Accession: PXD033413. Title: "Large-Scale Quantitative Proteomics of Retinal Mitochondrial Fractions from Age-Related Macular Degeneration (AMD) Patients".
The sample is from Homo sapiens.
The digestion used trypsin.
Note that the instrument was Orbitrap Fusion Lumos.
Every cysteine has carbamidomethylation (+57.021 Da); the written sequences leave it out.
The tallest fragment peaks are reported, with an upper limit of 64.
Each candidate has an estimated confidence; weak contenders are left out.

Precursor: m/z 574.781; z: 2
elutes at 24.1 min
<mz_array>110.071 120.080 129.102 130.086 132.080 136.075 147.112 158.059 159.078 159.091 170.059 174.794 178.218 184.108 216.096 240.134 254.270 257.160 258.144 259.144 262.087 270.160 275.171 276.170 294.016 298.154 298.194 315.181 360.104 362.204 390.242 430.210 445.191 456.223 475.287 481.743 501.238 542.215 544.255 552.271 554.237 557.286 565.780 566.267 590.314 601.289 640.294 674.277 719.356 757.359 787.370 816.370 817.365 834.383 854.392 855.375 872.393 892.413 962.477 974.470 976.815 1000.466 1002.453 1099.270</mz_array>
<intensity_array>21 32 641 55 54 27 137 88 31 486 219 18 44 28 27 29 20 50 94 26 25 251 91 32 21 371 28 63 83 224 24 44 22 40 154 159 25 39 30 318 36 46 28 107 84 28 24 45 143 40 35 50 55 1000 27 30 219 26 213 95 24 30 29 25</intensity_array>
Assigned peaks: y1 at 147.11, y2 at 275.17, y3 at 362.20, y4 at 475.29, y5 at 590.31, y6 at 719.36, y7 at 834.38, y8 at 962.48, y8++ at 481.74, b2 at 315.18, b3 at 430.21, b5 at 674.28, b8 at 1002.45, y1-H2O at 129.10, y1-NH3 at 130.09, y2-H2O at 257.16, y2-NH3 at 258.14, y7-H2O at 816.37, b2-NH3 at 298.15, parent-H2O++ at 565.78, parent-NH3++ at 566.27, internal-SQ at 216.10, internal-DED at 360.10, internal-EDIS at 445.19, imm(W) at 159.09
Best candidate: WKDEDISQK
Confidence: very high
Modifications: none; Formula: C50H77N13O18; Monoisotopic mass: 1147.5510 Da; Explained intensity: 67%; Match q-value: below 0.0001; Precursor neutral mass: 1147.547 Da